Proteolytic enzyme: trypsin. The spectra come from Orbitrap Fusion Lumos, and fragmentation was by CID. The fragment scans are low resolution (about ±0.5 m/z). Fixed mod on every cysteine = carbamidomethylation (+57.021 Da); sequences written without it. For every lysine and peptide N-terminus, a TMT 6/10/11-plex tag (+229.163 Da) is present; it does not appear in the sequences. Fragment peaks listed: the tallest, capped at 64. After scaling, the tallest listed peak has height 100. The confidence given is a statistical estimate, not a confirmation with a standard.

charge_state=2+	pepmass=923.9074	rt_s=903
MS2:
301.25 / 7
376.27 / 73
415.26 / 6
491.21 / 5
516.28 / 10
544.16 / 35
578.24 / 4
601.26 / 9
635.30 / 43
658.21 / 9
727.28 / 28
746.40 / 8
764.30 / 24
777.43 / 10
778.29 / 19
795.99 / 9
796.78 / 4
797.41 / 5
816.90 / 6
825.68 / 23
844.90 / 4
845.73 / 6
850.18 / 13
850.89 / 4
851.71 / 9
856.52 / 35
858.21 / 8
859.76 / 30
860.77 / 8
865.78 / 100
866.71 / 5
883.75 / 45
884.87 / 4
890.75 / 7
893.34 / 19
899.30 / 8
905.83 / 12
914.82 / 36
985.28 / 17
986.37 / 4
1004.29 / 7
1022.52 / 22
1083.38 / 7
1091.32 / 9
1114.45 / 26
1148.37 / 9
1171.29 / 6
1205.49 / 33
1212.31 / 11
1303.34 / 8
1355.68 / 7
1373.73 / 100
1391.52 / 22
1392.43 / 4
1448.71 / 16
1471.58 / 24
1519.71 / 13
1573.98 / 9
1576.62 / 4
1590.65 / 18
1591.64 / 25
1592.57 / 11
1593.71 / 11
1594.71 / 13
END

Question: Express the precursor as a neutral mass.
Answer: 1845.800 Da, the result of (m/z minus 1.00728) times 2.

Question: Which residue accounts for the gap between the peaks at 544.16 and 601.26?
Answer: It works out to 57.10, which fits glycine (G) (residue mass 57.02).

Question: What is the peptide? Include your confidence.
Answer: AGGEGGS[Phospho]EEEGSDK
Confidence: almost certain

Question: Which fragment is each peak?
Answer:
- 1373.73: b(13)-H3PO4
- 376.27: y(1)
- 635.30: y(4)
- 914.82: prec-H2O^2
- 856.52: b(8)-H3PO4
- 544.16: b(4)
- 1205.49: y(10)-H3PO4
- 727.28: b(7)-H3PO4
- 1114.45: b(10)-H3PO4
- 764.30: y(5)
- 1471.58: b(13)
- 1391.52: y(12)-H3PO4
- 1022.52: y(7)
- 893.34: y(6)
- 985.28: b(9)-H3PO4
- 1448.71: y(13)-H3PO4
- 1212.31: b(10)
- 516.28: a(4)
- 658.21: b(6)
- 601.26: b(5)
- 1148.37: y(9)-H3PO4
- 1091.32: y(8)-H3PO4
- 1303.34: y(10)
- 746.40: y(5)-H2O
- 1004.29: y(7)-H2O
- 301.25: b(1)
- 1083.38: b(9)
- 415.26: b(3)
- 797.41: a(7)
- 491.21: y(2)
- 578.24: y(3)
- 986.37: b(9)-H3PO4 iso1
- 1392.43: y(12)-H3PO4 iso1

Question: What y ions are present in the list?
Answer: y1, y2, y3, y4, y5, y6, y7 and y10.

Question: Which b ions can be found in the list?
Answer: b1, b3, b4, b5, b6, b9, b10 and b13.